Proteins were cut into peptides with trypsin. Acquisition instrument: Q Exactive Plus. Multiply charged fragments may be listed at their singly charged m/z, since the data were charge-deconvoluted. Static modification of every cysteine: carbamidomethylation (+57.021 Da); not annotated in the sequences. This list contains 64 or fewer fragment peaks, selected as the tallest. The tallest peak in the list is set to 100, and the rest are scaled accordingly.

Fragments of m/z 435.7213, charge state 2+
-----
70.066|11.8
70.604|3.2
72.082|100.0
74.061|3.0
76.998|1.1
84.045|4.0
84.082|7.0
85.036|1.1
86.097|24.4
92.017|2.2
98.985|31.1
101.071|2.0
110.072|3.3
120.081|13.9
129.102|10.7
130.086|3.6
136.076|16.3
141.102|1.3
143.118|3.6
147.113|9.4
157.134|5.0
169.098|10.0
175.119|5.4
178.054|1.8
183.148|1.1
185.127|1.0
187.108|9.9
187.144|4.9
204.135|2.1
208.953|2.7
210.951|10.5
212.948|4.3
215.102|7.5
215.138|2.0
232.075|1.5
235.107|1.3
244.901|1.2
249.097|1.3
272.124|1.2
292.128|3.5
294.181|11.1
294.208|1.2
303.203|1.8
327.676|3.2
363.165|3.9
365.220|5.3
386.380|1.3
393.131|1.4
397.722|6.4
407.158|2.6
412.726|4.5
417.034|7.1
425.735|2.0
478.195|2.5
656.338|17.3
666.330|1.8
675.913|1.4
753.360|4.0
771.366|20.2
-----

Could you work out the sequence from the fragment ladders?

With a charge of 2+, the precursor at m/z 435.7213 amounts to 869.428 Da as a neutral molecule.

y fragments, read from the C-terminus, starting with one water and one proton (19.018):
y1 147.113: +128.095 = K
y2 294.181: +147.068 = F
y3 365.220: +71.039 = A
y? 656.338: +291.118 = a gap that fits Q + Y (order open)
y? 771.366: +115.028 = D
Final y -> MH+: 99.07 = V

The b-ion series, read from the N-terminus, with a start of 1.007 (one proton):
b2 215.102: +214.095 = a gap that fits D + V (order open)
b3 272.124: +57.022 = G

Joining the ladders at b 272.124 and y 365.220: 234.10 = a gap that fits A + Y, or F + S, or H + P (order open)

These singly charged ions give only part of the sequence: VDG[gap 234.10]AFK.

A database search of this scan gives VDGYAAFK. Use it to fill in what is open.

The gap of 234.10 is YA, calculated 234.100.
The peptide's calculated mass is 869.428 Da.

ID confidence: very high
Ions assigned: imm. V 72.082, imm. K-NH3 84.082, imm. F 120.081, y1-H2O 129.102, y1-NH3 130.086, imm. Y 136.076, y1 147.113, a2 187.108, b2 215.102, internal-YA 235.107, b3 272.124, internal-GYA 292.128, y2 294.181, internal-GYAA 363.165, y3 365.220, internal-DGYA 407.158, y6 656.338, y7-H2O 753.360, y7 771.366